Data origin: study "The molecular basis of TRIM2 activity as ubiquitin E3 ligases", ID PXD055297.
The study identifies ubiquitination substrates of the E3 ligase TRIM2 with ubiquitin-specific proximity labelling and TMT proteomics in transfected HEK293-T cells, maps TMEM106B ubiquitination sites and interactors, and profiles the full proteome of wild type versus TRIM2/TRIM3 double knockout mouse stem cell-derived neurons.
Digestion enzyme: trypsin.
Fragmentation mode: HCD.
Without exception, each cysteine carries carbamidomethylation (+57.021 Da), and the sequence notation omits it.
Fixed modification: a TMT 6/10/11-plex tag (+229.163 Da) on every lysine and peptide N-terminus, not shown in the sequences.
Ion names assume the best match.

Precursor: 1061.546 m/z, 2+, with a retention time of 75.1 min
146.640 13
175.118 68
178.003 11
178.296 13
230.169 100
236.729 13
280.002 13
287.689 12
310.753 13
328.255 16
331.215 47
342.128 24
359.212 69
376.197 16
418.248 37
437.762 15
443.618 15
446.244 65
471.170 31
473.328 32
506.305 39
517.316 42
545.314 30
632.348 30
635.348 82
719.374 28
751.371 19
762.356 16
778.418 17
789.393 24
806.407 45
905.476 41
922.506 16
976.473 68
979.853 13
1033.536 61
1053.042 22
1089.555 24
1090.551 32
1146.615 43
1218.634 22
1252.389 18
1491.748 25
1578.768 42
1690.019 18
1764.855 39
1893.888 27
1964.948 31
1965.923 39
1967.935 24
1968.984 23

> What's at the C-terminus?
Arginine (R)

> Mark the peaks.
175.118 → y1 +R
506.305 → y4 +LFA
635.348 → y5 +E
976.473 → y8 +PED
1089.555 → y9 +L
789.393 → y14++
359.212 → b1 +E
446.244 → b2 +S
545.314 → b3 +V
632.348 → b4 +S
719.374 → b5 +S
806.407 → b6 +S
905.476 → b7 +V
1033.536 → b8 +Q
1146.615 → b9 +L
376.197 → y3-NH3
331.215 → a1
418.248 → a2
517.316 → a3
778.418 → a6
1053.042 → prec-NH3++
342.128 → internal-PED
471.170 → internal-PEDE
230.169 → cleaved tag
1090.551 → y9 13C

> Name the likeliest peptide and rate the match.
1. ESVSSSVQLPEDELFAR, 99%